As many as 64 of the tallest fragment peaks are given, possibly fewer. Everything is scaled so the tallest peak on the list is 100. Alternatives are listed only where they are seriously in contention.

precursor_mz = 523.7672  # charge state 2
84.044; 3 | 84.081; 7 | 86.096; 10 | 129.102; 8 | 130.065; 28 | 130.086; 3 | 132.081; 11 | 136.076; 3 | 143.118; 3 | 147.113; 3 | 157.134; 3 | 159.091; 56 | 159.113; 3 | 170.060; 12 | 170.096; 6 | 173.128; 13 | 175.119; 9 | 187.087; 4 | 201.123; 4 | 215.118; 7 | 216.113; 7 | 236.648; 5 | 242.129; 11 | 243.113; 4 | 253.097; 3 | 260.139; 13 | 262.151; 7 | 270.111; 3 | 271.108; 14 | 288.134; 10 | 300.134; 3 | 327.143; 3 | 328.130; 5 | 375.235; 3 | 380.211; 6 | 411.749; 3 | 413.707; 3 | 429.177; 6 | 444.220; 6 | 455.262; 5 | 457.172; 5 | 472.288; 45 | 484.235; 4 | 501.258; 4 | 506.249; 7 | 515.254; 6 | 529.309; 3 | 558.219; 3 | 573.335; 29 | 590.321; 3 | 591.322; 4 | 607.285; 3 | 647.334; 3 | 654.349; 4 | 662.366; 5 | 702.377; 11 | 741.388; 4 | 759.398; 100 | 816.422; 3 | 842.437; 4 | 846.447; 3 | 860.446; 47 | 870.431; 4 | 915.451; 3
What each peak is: 175.119 y_1 +R; 262.151 y_2 +S; 375.235 y_3 +L; 472.288 y_4 +P; 236.648 y_4²⁺; 573.335 y_5 +T; 702.377 y_6 +E; 759.398 y_7 +G; 860.446 y_8 +T; 288.134 b_2 +WT; 455.262 y_4-NH3; 741.388 y_7-H2O; 842.437 y_8-H2O; 327.143 b_3-H2O; 260.139 a_2; 515.254 precursor-NH3²⁺; 173.128 internal LS-CO; 201.123 internal LS; 84.044 imm E-H2O; 86.096 imm L/I; 159.091 imm W
Candidate peptides:
1. WTGETPLSR (prob. 99%)
Mods: none | Elemental formula: C46H71N13O15 | Calculated monoisotopic mass: 1045.5193 Da | Mass error: +0.6 ppm | Explained intensity: 62% | Cleavages seen: 8 of 8 | Source protein: Methyltransferase domain-containing protein (KIW84_073689, A0A9D4VQQ2) | Taxon: Pisum sativum

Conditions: Species: Lathyrus oleraceus. Pea chloroplasts were lysed, and membranes were separated on discontinuous then continuous sucrose gradients. Fractions were TCA-precipitated, gel-loaded and digested in-gel with trypsin. Peptides were run by nano-LC-MS/MS on a CSH C18 column with an Orbitrap Eclipse and searched with Mascot. Recorded for this sample: material: chloroplast membrane fraction; extract: sucrose gradient membrane fraction, in-gel tryptic digest. Protease: trypsin. Acquisition instrument: Orbitrap Eclipse.